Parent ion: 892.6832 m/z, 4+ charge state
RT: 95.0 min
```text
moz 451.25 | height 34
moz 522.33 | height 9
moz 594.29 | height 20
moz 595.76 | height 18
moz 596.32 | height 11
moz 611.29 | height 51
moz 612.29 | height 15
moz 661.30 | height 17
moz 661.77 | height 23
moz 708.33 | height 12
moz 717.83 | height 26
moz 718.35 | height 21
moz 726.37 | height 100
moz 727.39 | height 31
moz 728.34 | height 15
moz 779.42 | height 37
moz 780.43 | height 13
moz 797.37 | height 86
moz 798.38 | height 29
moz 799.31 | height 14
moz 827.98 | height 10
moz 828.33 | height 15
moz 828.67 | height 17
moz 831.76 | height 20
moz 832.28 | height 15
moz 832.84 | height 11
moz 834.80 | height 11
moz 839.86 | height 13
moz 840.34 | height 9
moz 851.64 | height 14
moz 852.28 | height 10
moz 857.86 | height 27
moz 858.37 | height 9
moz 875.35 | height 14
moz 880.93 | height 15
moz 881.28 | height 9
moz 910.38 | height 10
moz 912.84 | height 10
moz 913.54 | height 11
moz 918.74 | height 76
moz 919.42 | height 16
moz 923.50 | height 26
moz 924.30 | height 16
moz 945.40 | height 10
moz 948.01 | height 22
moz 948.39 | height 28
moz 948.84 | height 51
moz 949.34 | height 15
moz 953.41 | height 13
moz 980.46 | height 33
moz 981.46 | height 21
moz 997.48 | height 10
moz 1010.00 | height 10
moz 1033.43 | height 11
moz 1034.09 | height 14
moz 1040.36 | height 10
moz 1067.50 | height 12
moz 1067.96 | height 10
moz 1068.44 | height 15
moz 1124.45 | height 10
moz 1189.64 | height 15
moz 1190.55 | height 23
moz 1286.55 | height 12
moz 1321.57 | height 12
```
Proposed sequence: (+304.21)-AAFGQGSGPIMLDEVQC(+57.02)M(+15.99)GTEASLADC(+57.02)K(+304.21), confident, 99%
Modified residues: a TMTpro tag on the N-terminus, carbamidomethylation on C17, oxidation on M18, carbamidomethylation on C27 and a TMTpro tag on K28
Mass error: +0.7 ppm
Cleavages seen: 18 of 27
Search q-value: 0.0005
Measured neutral mass: 3566.704 Da
Ion assignments: 451.25 [y1] | 611.29 [y2] | 726.37 [y3] | 797.37 [y4] | 910.38 [y5] | 997.48 [y6] | 1068.44 [y7] | 945.40 [y14++] | 1010.00 [y15++] | 1067.50 [y16++] | 1124.45 [y17++] | 1189.64 [y18++] | 594.29 [b3] | 779.42 [b5] | 923.50 [b7] | 980.46 [b8] | 1190.55 [b10] | 1321.57 [b11] | 839.86 [b14++] | 953.41 [b16++] | 1033.43 [b17++] | 708.33 [y3-H2O] | 612.29 [y2 13C] | 727.39 [y3 13C] | 780.43 [b5 13C] | 798.38 [y4 13C] | 924.30 [b7 13C] | 981.46 [b8 13C]

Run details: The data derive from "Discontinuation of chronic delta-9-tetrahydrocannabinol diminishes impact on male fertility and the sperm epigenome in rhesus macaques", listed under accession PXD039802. Organism(s): Macaca mulatta. Sample conditions: run type: fraction series; material: seminal fluid; mixed conditions: pre-THC, moderate THC, heavy THC and post-discontinuation samples plus pooled reference. For digestion, trypsin was used. Acquired on Orbitrap Fusion. Low-resolution MS/MS; allow 0.5 m/z on fragment masses.